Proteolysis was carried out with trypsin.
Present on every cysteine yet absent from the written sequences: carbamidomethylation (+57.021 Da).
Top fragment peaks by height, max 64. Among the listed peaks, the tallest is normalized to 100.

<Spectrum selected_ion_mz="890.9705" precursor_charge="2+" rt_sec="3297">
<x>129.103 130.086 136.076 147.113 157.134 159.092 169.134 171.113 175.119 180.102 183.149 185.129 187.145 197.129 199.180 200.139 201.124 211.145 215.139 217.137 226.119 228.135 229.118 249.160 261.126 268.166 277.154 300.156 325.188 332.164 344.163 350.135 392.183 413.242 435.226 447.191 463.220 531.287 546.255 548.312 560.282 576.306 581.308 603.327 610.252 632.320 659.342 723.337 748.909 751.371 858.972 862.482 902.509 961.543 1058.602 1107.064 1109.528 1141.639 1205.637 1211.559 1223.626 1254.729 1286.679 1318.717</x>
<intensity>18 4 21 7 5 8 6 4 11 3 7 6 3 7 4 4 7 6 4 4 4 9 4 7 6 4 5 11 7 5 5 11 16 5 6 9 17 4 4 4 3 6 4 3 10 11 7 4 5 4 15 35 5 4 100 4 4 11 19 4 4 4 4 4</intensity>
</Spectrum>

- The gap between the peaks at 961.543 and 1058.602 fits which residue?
  Measured gap 97.059 versus residue mass 97.053: a match to proline (P).

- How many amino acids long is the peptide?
  Residue count: 16.

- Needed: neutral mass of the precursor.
  Result 1779.926 Da; calc: (m/z − 1.00728) × 2.

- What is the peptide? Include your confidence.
  IYDALM[Oxidation]PVPALSFATR
Estimated confidence: 99%
Close rivals: n/a

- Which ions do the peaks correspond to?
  {"1058.602": "y10", "862.482": "y8", "136.076": "Imm-Y", "1205.637": "y11", "463.220": "b4", "392.183": "b3", "858.972": "prec-CH4SO^2", "1141.639": "y11-CH4SO", "300.156": "int. DAL", "175.119": "y1", "350.135": "int. YDA", "447.191": "int. DALM[Oxidation]", "659.342": "b6-CH4SO", "249.160": "a2", "197.129": "int. PV", "201.124": "int. LS", "261.126": "int. LM[Oxidation]", "435.226": "a4", "185.129": "int. AL", "169.134": "int. PV-CO", "576.306": "b5", "332.164": "int. ALM[Oxidation]", "157.134": "int. AL-CO", "277.154": "b2", "344.163": "int. M[Oxidation]PV", "723.337": "b6", "548.312": "a5", "1254.729": "y12-CH4SO", "961.543": "y9", "581.308": "y5", "1318.717": "y12", "268.166": "int. VPA", "603.327": "y11^2"}

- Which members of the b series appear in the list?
  b2, b3, b4, b5 and b6.

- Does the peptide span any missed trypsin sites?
  None.